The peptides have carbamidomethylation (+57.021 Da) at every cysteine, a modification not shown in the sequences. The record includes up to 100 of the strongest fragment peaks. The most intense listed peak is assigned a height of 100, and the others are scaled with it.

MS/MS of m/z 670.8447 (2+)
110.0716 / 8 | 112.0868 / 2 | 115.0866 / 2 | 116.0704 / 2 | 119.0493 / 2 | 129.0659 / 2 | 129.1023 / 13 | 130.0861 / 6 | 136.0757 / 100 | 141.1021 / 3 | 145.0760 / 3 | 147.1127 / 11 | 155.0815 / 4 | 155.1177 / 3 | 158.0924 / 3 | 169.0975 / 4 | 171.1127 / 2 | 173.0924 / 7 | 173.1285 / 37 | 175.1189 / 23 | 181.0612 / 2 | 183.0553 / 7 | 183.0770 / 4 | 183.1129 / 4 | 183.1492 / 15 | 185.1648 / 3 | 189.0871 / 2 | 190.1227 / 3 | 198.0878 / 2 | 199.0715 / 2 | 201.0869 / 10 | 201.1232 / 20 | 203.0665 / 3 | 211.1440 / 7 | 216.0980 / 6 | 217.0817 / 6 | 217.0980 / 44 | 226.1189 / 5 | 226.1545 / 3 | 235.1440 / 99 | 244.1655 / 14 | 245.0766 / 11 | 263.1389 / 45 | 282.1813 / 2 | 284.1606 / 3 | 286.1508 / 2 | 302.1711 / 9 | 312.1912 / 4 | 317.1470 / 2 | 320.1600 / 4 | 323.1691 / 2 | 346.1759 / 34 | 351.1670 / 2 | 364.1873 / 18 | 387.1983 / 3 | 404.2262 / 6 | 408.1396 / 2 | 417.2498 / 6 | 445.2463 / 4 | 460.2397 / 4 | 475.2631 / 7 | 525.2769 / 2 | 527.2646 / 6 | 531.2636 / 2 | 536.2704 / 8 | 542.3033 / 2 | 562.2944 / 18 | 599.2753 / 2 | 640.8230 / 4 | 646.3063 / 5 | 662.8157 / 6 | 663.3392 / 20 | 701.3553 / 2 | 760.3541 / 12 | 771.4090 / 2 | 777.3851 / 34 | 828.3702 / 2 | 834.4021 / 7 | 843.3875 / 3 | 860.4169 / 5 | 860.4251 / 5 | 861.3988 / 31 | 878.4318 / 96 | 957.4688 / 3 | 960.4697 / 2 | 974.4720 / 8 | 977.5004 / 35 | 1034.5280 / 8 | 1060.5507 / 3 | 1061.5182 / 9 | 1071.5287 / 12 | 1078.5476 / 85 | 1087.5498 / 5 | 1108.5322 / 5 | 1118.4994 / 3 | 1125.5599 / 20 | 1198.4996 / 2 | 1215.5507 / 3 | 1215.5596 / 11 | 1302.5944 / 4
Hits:
  YVTVTNTSATQR: secure
Formula: C56H93N17O21; Calculated monoisotopic mass: 1339.6732 Da; Intensity explained: 68%; Cleavages seen: 9 of 11; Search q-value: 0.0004; Measured neutral mass: 1339.675 Da
Interpreted peaks: imm(Y) = 136.0757, a2 = 235.1440, y8 = 878.4318, y10 = 1078.5476, b2 = 263.1389, int. VT-CO = 173.1285, y9 = 977.5004, y7 = 777.3851, b3-H2O = 346.1759, y8-NH3 = 861.3988, y1 = 175.1189, y6 = 663.3392, int. VT = 201.1232, b3 = 364.1873, y5 = 562.2944, y7-NH3 = 760.3541, y10-NH3 = 1061.5182, int. TVT = 302.1711, y4 = 475.2631, int. AT = 173.0924, int. TN = 216.0980, y3 = 404.2262, y8-H2O = 860.4251, int. AT-H2O = 155.0815, int. VT-H2O = 183.1129, b4-H2O = 445.2463, int. TVT-H2O = 284.1606, y1-NH3 = 158.0924, y3-NH3 = 387.1983, int. TN-H2O = 198.0878, y9-NH3 = 960.4697, imm(R-NH3) = 112.0868, y2-NH3 = 286.1508, int. TS = 189.0871, y6-H2O²⁺ = 323.1691, y10-NH3²⁺ = 531.2636, int. TNT = 317.1470

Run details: Species in the dataset: Spodoptera frugiperda and Trichoplusia ni. enzyme=trypsin. These are deconvoluted peaks, so an ion of higher charge, the precursor included, can appear at its 1+ m/z.